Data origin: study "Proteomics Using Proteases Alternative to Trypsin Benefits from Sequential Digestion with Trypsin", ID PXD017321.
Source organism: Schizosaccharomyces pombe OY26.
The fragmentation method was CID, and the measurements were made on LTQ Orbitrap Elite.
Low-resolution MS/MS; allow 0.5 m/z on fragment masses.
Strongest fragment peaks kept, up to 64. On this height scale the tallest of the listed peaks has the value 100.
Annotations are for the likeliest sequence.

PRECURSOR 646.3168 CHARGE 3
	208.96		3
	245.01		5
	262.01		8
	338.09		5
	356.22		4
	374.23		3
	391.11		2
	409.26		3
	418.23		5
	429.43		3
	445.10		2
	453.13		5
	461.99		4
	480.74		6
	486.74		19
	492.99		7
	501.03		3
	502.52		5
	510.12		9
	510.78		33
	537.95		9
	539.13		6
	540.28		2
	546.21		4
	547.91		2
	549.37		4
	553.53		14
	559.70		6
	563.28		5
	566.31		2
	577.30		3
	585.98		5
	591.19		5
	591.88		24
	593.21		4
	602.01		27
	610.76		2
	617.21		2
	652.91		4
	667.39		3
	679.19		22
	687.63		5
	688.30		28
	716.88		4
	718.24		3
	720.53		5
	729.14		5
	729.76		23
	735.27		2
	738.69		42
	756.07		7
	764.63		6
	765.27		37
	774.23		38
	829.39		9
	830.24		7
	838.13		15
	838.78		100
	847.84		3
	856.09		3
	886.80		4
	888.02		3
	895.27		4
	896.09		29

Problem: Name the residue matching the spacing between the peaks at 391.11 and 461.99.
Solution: The difference is 70.88, which corresponds to alanine (A), residue mass 71.04.

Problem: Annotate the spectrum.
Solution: b2 = 208.96, y3 = 391.11, y4 = 461.99, b12 2+ = 537.95, y5 = 563.28, b14 2+ = 602.01, b7 = 667.39, b16-H2O 2+ or b16-NH3 2+ = 679.19, b16 2+ = 688.30, b17-NH3 2+ or b17-H2O 2+ = 729.76, y7 = 735.27, b17 2+ = 738.69, b18-H2O 2+ or b18-NH3 2+ = 765.27, b18 2+ = 774.23, y18 2+ or b19-H2O 2+ = 829.39, b19 2+ = 838.78

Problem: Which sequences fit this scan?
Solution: {"HAAGTTKPAPAAGATATAENE": "confident, 99%"}

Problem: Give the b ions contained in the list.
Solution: b2, b7, b12, b14, b16, b17, b18 and b19.

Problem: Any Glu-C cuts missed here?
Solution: 1: after E19.

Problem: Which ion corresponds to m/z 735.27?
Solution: It is y7 at m/z 735.27: the last 7 residues (TATAENE), charge 1+.